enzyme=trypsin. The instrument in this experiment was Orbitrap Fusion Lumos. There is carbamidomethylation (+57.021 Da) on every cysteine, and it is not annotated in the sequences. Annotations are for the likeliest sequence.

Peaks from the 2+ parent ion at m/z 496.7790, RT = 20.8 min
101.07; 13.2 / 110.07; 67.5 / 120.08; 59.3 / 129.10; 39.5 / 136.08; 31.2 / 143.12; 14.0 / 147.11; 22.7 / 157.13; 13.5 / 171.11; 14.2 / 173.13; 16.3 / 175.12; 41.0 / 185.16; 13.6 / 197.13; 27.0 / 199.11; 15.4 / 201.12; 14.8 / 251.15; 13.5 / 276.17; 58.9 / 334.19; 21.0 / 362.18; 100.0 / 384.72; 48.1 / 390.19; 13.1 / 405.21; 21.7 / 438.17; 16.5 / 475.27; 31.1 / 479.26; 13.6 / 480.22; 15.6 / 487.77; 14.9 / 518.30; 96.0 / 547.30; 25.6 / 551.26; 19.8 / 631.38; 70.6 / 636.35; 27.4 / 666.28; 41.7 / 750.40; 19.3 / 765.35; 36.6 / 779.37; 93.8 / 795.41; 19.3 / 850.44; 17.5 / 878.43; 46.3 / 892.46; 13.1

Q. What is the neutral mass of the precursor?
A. 991.543 Da. Working: subtract the proton mass 1.00728 from the m/z, then multiply by 2.

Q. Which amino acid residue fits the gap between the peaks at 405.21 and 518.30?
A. The step is 113.09; leucine or isoleucine (L/I) has residue mass 113.08 and matches it.

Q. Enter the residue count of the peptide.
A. 8 residues.

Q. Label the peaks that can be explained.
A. 101.07 -> immonium Q, 110.07 -> immonium H, 175.12 -> y1, 197.13 -> a2, 251.15 -> int(IH), 276.17 -> y2, 334.19 -> a3, 362.18 -> b3, 384.72 -> y6^2, 405.21 -> y3, 475.27 -> b4, 518.30 -> y4, 631.38 -> y5

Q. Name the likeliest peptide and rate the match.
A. [-17.0265]-QIHILETR
P(correct): 99%

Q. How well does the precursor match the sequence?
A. m/z calculated: 496.7798. Resulting error: -1.6 ppm.

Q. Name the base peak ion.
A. m/z 362.18 represents b3, namely the first 3 residues (QIH), charge 1+.